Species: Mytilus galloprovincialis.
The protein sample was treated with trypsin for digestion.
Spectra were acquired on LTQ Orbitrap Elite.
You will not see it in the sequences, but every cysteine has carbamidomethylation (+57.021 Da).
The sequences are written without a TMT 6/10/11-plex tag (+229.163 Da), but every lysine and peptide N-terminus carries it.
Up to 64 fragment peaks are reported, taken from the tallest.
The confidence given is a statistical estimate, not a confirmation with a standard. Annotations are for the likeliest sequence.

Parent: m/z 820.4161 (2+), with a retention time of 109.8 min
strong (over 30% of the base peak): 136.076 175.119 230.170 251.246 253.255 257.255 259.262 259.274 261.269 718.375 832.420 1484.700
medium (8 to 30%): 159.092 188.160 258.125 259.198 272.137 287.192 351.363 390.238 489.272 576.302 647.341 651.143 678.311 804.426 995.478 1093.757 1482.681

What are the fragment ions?
175.12 (y1) | 287.19 (b1) | 489.27 (b3) | 576.30 (b4) | 647.34 (b5) | 718.38 (b6) | 832.42 (b7) | 995.48 (b8) | 272.14 (y2-NH3) | 259.20 (a1) | 390.24 (a2) | 804.43 (a7) | 136.08 (imm(Y)) | 159.09 (imm(W)) | 230.17 (cleaved tag)

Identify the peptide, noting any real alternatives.
1) GMASAANYAWVNR [secure, 99%]

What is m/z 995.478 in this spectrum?
The ion at m/z 995.478 is b8, corresponding to the first 8 residues (GMASAANY), charge 1+.